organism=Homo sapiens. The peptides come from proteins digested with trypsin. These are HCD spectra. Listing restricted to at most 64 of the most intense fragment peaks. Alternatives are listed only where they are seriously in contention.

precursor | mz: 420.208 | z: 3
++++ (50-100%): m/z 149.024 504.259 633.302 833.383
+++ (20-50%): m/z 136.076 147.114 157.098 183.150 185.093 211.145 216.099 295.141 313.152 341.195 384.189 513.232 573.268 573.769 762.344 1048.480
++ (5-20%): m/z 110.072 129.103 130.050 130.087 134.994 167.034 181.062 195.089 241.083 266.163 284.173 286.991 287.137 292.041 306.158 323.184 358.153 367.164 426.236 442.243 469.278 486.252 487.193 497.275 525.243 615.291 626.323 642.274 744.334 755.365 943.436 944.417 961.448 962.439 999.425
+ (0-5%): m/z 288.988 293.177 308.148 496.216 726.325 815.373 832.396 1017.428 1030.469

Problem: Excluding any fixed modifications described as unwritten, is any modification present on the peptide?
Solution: Yep: deamidation on Q6.

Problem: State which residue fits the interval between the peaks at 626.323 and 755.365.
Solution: The gap comes to 129.042. The residue that fits is glutamate (E), residue mass 129.043.

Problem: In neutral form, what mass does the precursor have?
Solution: It is 1257.602 Da, since (m/z − 1.00728) × 3 gives that value.

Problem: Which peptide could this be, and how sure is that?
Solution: IPSQAQ[Deamidated]EYGHK
Certainty: 0.99
Other candidates: none

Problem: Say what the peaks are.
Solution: 110.072 is imm. H, 129.103 is y1-H2O, 130.087 is y1-NH3, 136.076 is imm. Y, 147.114 is y1, 157.098 is internal PS-CO, 183.150 is a2, 185.093 is internal PS, 195.089 is internal GH, 211.145 is b2, 216.099 is internal SQ, 266.163 is y2-H2O, 284.173 is y2, 287.137 is internal SQA, 295.141 is internal PSQ-H2O, 308.148 is y5-H2O^2, 313.152 is internal PSQ, 323.184 is y3-H2O, 341.195 is y3, 358.153 is internal YGH, 384.189 is internal PSQA, 426.236 is b4, 469.278 is a5, 486.252 is y4-H2O, 487.193 is internal EYGH, 497.275 is b5, 504.259 is y4, 513.232 is internal PSQAQ[Deamidated], 573.268 is y10^2, 573.769 is y10^2 M+1, 615.291 is y5-H2O, 626.323 is b6, 633.302 is y5, 642.274 is internal PSQAQ[Deamidated]E, 744.334 is y6-H2O, 755.365 is b7, 762.344 is y6, 815.373 is y7-H2O, 833.383 is y7, 943.436 is y8-H2O, 944.417 is y8-NH3, 961.448 is y8, 1030.469 is y9-H2O, 1048.480 is y9

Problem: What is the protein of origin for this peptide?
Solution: Semenogelin-2 (SEMG2, Q02383), residues 392 to 402.

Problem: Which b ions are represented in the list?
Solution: b2, b4, b5, b6 and b7.

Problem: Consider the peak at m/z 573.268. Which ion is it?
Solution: That peak, m/z 573.268, is y10^2: the last 10 residues (PSQAQEYGHK), charge 2+.